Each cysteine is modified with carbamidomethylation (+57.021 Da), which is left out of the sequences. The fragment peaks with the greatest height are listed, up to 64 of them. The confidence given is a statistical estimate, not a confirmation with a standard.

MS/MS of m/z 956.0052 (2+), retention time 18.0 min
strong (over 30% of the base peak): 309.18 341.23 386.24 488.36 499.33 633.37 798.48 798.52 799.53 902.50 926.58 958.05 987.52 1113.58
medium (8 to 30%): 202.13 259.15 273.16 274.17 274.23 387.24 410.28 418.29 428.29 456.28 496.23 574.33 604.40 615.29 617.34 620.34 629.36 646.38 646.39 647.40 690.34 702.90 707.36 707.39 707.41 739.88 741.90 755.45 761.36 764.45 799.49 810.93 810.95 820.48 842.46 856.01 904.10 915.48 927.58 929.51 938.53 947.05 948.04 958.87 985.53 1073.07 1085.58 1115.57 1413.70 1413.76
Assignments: 202.13: b(2) | 273.16: b(3) | 274.23: y(2) | 386.24: b(4) | 387.24: b(4) M+1 | 488.36: y(4) | 499.33: b(5) | 629.36: b(6)-NH3 | 633.37: y(11)²⁺ | 646.39: b(6) | 798.52: y(7) | 799.49: y(7) M+1 | 926.58: y(8) | 927.58: y(8) M+1 | 947.05: p-H2O²⁺ | 985.53: b(9) | 1085.58: a(10) | 1113.58: b(10)
Best hit: SNALLFSDHQPVNLTVR
Estimated confidence: confident, 99%
Share of listed intensity explained: 35%
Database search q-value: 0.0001
Protein match: Phosphatidylinositol 4,5-bisphosphate 5-phosphatase INP54 (INP54, Q08227)
Location: 305-321
Protein's organism: Saccharomyces cerevisiae

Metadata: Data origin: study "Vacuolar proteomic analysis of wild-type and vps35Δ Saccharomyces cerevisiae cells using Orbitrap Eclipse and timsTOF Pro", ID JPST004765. The biological source of the sample is Saccharomyces cerevisiae. Sample details: strain: BY4741; material: isolated vacuoles; genotype: vps35 deletion; time: stationary phase. Protein cleavage by trypsin. Fragment masses are of low resolution, good to about 0.5 m/z.